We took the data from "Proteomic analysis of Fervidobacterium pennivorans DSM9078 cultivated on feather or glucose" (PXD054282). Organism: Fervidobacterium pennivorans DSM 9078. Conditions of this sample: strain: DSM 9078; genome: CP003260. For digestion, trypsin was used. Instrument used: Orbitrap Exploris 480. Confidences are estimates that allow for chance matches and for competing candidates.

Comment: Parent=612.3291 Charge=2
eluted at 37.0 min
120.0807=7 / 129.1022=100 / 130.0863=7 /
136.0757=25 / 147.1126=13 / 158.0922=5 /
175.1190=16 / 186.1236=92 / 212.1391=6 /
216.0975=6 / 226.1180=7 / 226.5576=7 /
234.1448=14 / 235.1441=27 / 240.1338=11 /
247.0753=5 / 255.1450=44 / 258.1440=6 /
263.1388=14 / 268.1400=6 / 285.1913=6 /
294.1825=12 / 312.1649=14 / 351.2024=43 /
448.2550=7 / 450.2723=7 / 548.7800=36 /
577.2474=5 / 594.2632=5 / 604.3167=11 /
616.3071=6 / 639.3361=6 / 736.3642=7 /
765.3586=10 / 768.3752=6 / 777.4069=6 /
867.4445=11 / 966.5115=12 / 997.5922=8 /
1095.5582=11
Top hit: KEVVEYLESK (secure)
Modifications: none
Share of listed intensity explained: 34%
Backbone bonds with an ion: 7 of 9
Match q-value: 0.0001
Protein: Ribosome-binding factor A (rbfA, H9UA09)
Location: 65-74
Species: Fervidobacterium pennivorans
Measured neutral mass: 1222.644 Da
Ion assignments:
120.0807=7 = n/a / 129.1022=100 = y1-H2O+ / 130.0863=7 = y1-NH3+ /
136.0757=25 = imm. Y / 147.1126=13 = y1+ / 158.0922=5 = n/a /
175.1190=16 = n/a / 186.1236=92 = n/a / 212.1391=6 = n/a /
216.0975=6 = n/a / 226.1180=7 = n/a / 226.5576=7 = n/a /
234.1448=14 = y2+ / 235.1441=27 = n/a / 240.1338=11 = b2-H2O+ /
247.0753=5 = n/a / 255.1450=44 = n/a / 258.1440=6 = b2+ /
263.1388=14 = n/a / 268.1400=6 = n/a / 285.1913=6 = n/a /
294.1825=12 = n/a / 312.1649=14 = n/a / 351.2024=43 = n/a /
448.2550=7 = n/a / 450.2723=7 = n/a / 548.7800=36 = n/a /
577.2474=5 = n/a / 594.2632=5 = n/a / 604.3167=11 = n/a /
616.3071=6 = n/a / 639.3361=6 = y5+ / 736.3642=7 = n/a /
765.3586=10 = n/a / 768.3752=6 = y6+ / 777.4069=6 = n/a /
867.4445=11 = y7+ / 966.5115=12 = y8+ / 997.5922=8 = n/a /
1095.5582=11 = y9+